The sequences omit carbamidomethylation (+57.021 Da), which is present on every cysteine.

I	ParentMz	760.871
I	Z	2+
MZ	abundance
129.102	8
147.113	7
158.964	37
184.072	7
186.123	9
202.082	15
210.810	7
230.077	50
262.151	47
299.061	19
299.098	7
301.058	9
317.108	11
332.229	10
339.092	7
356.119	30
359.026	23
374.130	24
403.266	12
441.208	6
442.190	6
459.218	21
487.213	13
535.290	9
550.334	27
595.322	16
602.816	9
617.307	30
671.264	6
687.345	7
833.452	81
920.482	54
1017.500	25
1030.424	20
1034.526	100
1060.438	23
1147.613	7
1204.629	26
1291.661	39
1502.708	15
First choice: NDSGINSPADFAGKK, 99%
Modifications: none; Calculated mass: 1519.7267 Da; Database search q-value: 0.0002; Source protein: ABC uptake transporter, substrate-binding protein (NVIE_024150, A0A060HND3); Location: 145-159; Residues whose order the peaks leave open: N1-D2, P8-D10, G13-K14
Peaks accounted for: 129.102 is y1-18, 147.113 is y1, 186.123 is internal-GK, 202.082 is a2, 230.077 is b2, 299.098 is b3-18, 317.108 is b3, 332.229 is y3, 356.119 is b4-18, 374.130 is b4, 403.266 is y4, 459.218 is a5, 487.213 is b5, 550.334 is y5, 602.816 is y12(2+), 671.264 is b7-17, 833.452 is y8, 920.482 is y9, 1017.500 is y10-17, 1034.526 is y10, 1147.613 is y11, 1204.629 is y12, 1291.661 is y13

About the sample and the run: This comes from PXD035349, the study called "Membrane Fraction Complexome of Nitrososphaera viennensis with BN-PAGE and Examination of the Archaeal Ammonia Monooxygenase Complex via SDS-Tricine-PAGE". The sample analysed here came from Nitrososphaera viennensis EN76. The sample: strain: EN76; material: membrane fraction; medium: freshwater medium with ammonium chloride and pyruvate; setting: continuous bioreactor culture; extract: n-dodecyl-beta-D-maltoside solubilised membrane proteins, gel bands. Proteins were cut into peptides with trypsin. Measured on Q Exactive HF. Note that fragments of known charge are reported as if singly charged.